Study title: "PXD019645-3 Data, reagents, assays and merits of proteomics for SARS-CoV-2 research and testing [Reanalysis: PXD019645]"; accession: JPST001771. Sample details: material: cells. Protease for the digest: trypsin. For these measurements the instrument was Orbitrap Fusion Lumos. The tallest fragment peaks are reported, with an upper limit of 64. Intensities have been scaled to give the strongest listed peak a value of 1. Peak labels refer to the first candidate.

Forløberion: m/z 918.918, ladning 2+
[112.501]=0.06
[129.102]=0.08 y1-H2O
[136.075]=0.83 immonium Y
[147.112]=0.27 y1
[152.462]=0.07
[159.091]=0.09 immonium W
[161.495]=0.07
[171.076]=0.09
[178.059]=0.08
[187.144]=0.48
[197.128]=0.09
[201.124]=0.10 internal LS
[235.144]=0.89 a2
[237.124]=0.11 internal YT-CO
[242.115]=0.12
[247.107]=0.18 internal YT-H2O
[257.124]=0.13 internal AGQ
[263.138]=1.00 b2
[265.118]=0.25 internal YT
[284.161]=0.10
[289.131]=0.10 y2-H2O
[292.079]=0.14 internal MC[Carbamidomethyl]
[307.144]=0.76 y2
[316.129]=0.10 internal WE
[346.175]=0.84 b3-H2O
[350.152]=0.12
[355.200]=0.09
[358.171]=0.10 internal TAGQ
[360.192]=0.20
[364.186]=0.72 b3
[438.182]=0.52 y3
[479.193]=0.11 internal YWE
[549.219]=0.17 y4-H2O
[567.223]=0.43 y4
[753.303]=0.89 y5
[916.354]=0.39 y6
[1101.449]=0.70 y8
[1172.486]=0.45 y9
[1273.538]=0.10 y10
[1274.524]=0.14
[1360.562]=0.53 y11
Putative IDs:
* VYTLSTAGQYWEMC[Carbamidomethyl]K	99%
Chemical formula: C82H121N19O25S2
Bonds covered: 12 of 14
Neutral mass: 1835.821 Da